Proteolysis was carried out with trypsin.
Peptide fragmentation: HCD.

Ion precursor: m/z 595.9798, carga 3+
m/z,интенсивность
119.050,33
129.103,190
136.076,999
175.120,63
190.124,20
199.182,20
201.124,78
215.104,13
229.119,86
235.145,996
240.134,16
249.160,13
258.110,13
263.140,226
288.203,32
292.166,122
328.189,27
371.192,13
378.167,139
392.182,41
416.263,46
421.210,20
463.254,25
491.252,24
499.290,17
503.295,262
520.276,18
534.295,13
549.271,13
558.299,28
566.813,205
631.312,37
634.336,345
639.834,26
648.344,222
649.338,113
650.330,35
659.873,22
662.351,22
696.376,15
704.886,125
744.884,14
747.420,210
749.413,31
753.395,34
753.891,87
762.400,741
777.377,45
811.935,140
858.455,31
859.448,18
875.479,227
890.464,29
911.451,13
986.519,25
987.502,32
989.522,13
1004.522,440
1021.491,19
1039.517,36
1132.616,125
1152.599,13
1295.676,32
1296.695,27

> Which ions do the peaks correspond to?
y1 (175.12); y2 (288.20); y3 (416.26); y4 (503.30); y5 (634.34); y6 (747.42); y7 (875.48); y8 (1004.52); y9 (1132.62); y9^2 (566.81); y10 (1295.68); y10^2 (648.34); y11^2 (704.89); y12^2 (762.40); y13^2 (811.94); b2 (263.14); b3 (378.17); b4 (491.25); b7 (911.45); b8 (1039.52); b9 (1152.60); y7-NH3 (858.46); y8-H2O (986.52); y8-NH3 (987.50); y9-NH3^2 (558.30); y10-NH3^2 (639.83); y11-NH3^2 (696.38); y12-H2O^2 (753.40); y12-NH3^2 (753.89); a2 (235.15); a4 (463.25); int(DL-CO) (201.12); int(VD) (215.10); int(DL) (229.12); int(EQ) (258.11); int(YK) (292.17); int(VDL) (328.19); int(EQL) (371.19); int(DLY) (392.18); int(YKE) (421.21); int(KEQL) (499.29); int(DLYK) (520.28); int(LYKE) (534.30); int(YKEQ) (549.27); imm Y (136.08)

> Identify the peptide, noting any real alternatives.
{"YVDLYKEQLMSQIR": "confident, 99%"}